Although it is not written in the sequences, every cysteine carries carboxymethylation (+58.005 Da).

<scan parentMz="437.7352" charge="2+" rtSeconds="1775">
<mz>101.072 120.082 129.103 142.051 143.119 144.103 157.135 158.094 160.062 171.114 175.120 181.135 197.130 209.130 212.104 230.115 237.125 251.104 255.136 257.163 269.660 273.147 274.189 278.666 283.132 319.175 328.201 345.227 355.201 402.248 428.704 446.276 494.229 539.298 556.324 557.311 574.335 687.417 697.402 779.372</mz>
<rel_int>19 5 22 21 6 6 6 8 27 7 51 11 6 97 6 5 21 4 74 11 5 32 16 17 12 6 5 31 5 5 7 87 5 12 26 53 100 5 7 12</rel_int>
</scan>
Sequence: ISAVDVDR
Confidence: weak, 55%
Next best: GLEETVAR - very weak, 5%
Peaks accounted for for the leading candidate: 158.09 y1-NH3, 175.12 y1

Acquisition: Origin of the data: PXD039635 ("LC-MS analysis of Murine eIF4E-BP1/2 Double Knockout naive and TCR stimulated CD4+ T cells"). The sample originates from Mus musculus. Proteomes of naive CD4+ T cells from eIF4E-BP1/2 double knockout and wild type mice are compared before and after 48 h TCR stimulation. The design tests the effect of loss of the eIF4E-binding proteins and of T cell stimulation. Sorted naive CD4+ T cells lysed in RIPA, run into a stacking gel band, reduced, alkylated, trypsin digested; nanoLC (C18, 3 h gradient) on Orbitrap Fusion, HCD. Conditions of this sample: material: CD4+ T cells. The peptides come from proteins digested with trypsin. Instrument | Orbitrap Fusion.